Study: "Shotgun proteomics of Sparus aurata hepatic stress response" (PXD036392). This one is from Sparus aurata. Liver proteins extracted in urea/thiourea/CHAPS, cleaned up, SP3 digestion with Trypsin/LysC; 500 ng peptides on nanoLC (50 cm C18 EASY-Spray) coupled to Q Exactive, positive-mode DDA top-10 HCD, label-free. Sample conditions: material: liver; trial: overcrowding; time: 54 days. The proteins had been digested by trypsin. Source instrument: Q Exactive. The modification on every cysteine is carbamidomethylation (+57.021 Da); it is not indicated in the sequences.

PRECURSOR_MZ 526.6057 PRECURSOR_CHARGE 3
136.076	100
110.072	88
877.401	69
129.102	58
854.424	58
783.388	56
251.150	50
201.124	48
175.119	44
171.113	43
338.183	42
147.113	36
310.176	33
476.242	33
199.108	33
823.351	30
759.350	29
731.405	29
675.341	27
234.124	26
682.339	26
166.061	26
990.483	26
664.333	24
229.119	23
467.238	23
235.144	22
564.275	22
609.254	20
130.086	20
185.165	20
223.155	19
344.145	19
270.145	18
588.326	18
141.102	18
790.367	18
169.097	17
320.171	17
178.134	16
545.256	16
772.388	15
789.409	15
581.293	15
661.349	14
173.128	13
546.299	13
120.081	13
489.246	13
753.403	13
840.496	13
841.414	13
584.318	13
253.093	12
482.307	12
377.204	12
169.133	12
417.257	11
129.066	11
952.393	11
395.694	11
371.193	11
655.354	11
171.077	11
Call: LHSIHLSDEENKR (99%)
Share of listed intensity explained: 30%
Backbone bonds with an ion: 10 of 12
Precursor neutral mass: 1576.795 Da
Residues the ladder does not order: L1-H2, N11-K12
Identified fragments: 175.119 -> y1, 417.257 -> y3, 546.299 -> y4, 675.341 -> y5, 790.367 -> y6, 877.401 -> y7, 990.483 -> y8, 564.275 -> y9²⁺, 664.333 -> y11²⁺, 251.150 -> b2, 338.183 -> b3, 588.326 -> b5, 320.171 -> b3-H2O, 223.155 -> a2, 789.409 -> prec²⁺, 110.072 -> immonium H